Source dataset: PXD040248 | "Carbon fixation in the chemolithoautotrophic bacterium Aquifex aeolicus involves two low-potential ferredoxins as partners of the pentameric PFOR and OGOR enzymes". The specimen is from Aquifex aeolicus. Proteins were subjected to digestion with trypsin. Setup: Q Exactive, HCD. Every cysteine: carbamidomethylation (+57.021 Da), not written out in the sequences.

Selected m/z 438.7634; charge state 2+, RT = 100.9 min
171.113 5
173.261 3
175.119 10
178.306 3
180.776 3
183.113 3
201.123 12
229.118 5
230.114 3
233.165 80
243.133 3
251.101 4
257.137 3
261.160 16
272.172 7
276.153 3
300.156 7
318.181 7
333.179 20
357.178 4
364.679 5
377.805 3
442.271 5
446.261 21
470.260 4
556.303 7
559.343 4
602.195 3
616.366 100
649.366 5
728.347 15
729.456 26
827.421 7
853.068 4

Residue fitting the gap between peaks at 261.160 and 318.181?
A residue mass of 57.021, that of glycine (G), matches the observed gap of 57.021.

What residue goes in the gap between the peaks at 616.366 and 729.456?
Peak-to-peak difference 113.090; matches leucine or isoleucine (L/I), residue mass 113.084.

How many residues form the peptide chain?
The peptide is 8 residues long.

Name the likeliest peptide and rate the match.
FLGILGEK (0.98)

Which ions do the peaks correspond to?
y2 (276.153), y3 (333.179), y4 (446.261), y5 (559.343), y6 (616.366), y7 (729.456), b2 (261.160), b3 (318.181), a2 (233.165), int. LG (171.113), int. LGE (300.156)

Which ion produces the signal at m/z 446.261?
The ion y4 accounts for m/z 446.261: the last 4 residues (LGEK), charge 1+.

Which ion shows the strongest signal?
The peak at m/z 616.366 belongs to y6, i.e. the last 6 residues (GILGEK), charge 1+.

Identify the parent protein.
Flagellar motor switch protein FliM (aq_1238, O67283), residues 163 to 170.

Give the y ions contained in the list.
y2, y3, y4, y5, y6 and y7.